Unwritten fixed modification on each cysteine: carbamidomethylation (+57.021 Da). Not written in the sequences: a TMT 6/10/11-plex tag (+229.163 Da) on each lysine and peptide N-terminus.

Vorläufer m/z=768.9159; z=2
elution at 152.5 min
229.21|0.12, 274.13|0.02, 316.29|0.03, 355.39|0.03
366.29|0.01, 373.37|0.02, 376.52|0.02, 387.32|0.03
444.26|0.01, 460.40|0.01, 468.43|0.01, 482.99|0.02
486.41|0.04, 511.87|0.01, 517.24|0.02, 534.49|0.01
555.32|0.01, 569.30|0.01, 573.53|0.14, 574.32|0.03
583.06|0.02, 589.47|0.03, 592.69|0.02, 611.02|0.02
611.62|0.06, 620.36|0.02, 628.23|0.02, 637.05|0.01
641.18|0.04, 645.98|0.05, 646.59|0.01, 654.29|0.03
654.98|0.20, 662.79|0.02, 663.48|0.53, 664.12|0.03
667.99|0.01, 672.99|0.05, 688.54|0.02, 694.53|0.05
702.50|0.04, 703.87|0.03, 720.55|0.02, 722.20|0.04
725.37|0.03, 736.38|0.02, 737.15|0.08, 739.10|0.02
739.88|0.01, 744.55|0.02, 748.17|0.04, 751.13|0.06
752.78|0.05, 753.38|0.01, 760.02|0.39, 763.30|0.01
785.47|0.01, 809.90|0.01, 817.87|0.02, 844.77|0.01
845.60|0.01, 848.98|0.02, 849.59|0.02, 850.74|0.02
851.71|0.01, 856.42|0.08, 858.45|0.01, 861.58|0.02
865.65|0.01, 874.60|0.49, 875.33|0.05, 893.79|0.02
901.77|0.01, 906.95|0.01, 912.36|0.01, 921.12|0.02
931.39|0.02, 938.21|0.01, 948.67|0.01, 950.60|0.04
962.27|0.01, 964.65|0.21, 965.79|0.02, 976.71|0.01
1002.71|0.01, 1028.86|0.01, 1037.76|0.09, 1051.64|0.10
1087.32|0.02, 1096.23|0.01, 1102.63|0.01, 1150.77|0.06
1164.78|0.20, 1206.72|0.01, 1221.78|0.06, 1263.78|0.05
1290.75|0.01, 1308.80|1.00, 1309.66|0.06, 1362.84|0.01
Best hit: TFGGAPGFSLGSPL
Certainty: secure
Also possible: nothing close
Mods: only the fixed ones
Monoisotopic mass: 1535.8187 Da
Matched intensity: 61%
From protein: Desmin (Des, P31001)
Taxon: Mus musculus
Measured neutral mass: 1535.817 Da
Peptide ends: one end was not made by the enzyme
Residues whose order the peaks leave open: T1-A5, P6-G7, P13-L14
Interpreted peaks:
mz,ion
229.21,y2
316.29,y3
486.41,y5
573.53,y6
720.55,y7
874.60,y9
663.48,b5
964.65,b8
1051.64,b9
1164.78,b10
1221.78,b11
1308.80,b12
355.39,y4-H2O
702.50,y7-H2O
760.02,precursor-H2O^2+
965.79,b8 iso1
1309.66,b12 iso1

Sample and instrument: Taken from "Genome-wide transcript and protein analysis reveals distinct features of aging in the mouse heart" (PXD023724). Sample organism: Mus musculus. The sample: strain: Diversity Outbred; material: heart; mixed in run: 10 mice of ages 6, 12 and 18 months, both sexes. The digest was prepared with trypsin. Instrument used: Orbitrap Fusion. Fragmentation used: CID. Fragment m/z values are accurate only to about 0.5.